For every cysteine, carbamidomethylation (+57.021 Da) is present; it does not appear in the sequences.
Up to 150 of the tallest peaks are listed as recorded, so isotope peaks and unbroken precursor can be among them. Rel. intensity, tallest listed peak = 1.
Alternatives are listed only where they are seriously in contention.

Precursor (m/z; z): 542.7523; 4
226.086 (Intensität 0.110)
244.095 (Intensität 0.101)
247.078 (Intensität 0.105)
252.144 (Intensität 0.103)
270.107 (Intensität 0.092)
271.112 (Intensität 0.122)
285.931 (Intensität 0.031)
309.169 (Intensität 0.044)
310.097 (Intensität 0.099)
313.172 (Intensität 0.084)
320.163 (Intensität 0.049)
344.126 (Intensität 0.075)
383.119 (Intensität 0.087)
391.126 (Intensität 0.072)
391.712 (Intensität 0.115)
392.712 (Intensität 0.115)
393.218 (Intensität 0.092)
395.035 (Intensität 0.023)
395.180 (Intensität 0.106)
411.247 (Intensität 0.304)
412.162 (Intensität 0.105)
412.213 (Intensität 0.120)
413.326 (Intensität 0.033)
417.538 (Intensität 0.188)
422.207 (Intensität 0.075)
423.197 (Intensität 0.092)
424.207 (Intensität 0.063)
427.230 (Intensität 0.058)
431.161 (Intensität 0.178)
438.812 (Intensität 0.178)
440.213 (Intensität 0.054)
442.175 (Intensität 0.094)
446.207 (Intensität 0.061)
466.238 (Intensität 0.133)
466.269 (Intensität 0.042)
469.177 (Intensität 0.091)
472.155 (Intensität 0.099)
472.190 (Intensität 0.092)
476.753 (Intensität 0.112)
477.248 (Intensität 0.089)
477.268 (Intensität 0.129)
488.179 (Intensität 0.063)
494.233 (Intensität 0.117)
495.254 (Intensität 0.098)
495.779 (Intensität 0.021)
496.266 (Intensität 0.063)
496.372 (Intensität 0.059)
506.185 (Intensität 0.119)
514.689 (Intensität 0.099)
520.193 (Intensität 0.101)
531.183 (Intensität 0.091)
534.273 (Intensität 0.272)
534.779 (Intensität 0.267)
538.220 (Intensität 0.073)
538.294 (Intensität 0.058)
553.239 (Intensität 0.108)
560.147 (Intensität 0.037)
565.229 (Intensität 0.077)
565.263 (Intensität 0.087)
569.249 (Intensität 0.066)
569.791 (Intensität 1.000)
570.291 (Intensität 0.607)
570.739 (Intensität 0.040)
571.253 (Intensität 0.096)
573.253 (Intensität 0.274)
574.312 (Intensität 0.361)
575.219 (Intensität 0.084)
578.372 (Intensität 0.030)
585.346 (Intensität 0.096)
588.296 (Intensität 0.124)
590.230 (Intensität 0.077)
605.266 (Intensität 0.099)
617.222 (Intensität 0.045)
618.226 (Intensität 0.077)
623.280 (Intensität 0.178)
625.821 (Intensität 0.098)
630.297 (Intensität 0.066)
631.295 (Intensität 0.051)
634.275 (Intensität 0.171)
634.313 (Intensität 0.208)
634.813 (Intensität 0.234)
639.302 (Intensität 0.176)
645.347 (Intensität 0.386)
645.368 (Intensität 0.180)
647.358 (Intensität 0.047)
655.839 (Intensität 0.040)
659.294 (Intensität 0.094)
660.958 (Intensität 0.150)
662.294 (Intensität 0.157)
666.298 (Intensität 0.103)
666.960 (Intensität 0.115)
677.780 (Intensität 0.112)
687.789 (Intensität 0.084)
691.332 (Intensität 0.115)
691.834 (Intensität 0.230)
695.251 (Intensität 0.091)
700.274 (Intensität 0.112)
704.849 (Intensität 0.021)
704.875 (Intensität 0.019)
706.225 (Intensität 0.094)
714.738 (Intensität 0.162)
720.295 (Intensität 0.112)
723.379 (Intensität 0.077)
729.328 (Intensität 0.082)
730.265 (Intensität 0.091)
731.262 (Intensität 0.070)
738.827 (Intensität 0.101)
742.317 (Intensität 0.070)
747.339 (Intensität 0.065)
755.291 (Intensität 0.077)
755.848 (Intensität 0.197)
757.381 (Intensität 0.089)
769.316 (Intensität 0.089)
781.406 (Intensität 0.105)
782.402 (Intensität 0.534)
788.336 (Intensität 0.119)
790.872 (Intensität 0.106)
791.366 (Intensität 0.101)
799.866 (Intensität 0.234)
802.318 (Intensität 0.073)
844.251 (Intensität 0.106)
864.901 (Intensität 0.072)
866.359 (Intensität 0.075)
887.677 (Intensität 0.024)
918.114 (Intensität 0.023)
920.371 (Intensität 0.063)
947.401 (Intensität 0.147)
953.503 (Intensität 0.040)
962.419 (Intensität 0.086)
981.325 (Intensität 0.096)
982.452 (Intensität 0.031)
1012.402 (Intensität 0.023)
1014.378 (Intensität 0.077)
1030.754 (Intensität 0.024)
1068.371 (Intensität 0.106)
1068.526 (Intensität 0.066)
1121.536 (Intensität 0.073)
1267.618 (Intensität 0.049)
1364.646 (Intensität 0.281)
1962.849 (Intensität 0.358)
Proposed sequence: AVGPDMSENEADGIHAYVHR [99%]
Chemical formula: C91H138N28O32S | Order taken from the database: A1-D5, G13-I14, V18-R20
Matched peaks: 569.791 is y(10)²⁺, 570.291 is y(10)²⁺ M+1, 782.402 is y(6), 645.347 is y(5), 574.312 is y(4), 411.247 is y(3), 1364.646 is y(12)-NH3, 534.273 is y(9)²⁺, 534.779 is y(9)²⁺ M+1, 634.813 is y(11)²⁺ M+1, 634.313 is y(11)²⁺, 755.848 is y(13)²⁺, 431.161 is PDMS internal, 391.712 is y(6)²⁺, 691.332 is y(12)²⁺, 476.753 is y(8)²⁺, 553.239 is b(6)-H2O, 790.872 is y(14)-NH3²⁺, 244.095 is ADG internal, 791.366 is y(14)-NH3²⁺ M+1, 571.253 is b(6), 270.107 is GPD internal, 423.197 is DGIH internal, 769.316 is b(8)-H2O, 962.419 is y(17)-NH3²⁺, 344.126 is PDM internal, 422.207 is b(5)-H2O, 1121.536 is y(10)-NH3, 864.901 is y(15)²⁺, 747.339 is y(13)-NH3²⁺, 440.213 is b(5), 1267.618 is y(11), 1012.402 is b(10)-H2O

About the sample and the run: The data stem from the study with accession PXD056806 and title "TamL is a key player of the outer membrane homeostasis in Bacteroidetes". Sample origin: Flavobacterium johnsoniae. Sample details: medium: CYE medium. Proteolysis: trypsin. The instrument in this experiment was timsTOF Pro.